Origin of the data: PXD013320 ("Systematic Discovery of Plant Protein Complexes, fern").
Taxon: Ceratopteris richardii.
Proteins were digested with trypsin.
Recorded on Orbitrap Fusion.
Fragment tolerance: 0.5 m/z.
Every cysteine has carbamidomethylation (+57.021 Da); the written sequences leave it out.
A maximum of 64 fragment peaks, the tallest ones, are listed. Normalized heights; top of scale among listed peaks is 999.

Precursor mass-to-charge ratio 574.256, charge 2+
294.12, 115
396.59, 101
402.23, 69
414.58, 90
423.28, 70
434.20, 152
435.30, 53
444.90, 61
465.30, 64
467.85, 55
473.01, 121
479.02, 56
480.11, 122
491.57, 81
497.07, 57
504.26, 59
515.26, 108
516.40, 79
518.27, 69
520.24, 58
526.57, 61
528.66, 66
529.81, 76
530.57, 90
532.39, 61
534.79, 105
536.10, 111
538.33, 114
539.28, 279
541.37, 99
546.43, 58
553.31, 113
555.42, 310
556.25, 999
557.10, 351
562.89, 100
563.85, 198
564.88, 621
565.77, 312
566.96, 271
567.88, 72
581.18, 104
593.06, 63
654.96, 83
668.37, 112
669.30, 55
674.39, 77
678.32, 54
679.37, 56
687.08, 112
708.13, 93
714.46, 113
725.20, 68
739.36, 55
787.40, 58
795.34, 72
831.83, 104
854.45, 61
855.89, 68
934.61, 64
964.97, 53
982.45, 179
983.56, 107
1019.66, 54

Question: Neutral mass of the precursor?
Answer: The neutral mass is 1146.497 Da, from (m/z − 1.00728) × 2.

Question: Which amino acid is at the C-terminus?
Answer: F, that is, phenylalanine.

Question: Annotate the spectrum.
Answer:
| m/z | ion |
|---|---|
| 294.12 | y2 |
| 423.28 | y3 |
| 434.20 | b4 |
| 435.30 | b4 13C |
| 480.11 | y4 |
| 553.31 | a5 |
| 564.88 | precursor-H2O²⁺ |
| 581.18 | b5 |
| 668.37 | b6 |
| 669.30 | b6 13C |
| 714.46 | y6 |
| 725.20 | b7 |
| 854.45 | b8 |
| 982.45 | b9 |
| 983.56 | b9 13C |

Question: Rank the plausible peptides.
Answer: FGQTFSGEQF
Certainty: 99%

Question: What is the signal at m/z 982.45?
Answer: The peak at m/z 982.45 is the ion b9, which here means the first 9 residues (FGQTFSGEQ), charge 1+.

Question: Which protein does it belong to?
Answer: Expansin (KP509_17G042300, A0A8T2STS5), residues 251 to 260; the same sequence is also encoded elsewhere (other genes: 24).

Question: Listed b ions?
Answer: b4, b5, b6, b7, b8 and b9.

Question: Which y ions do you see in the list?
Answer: y2, y3, y4 and y6.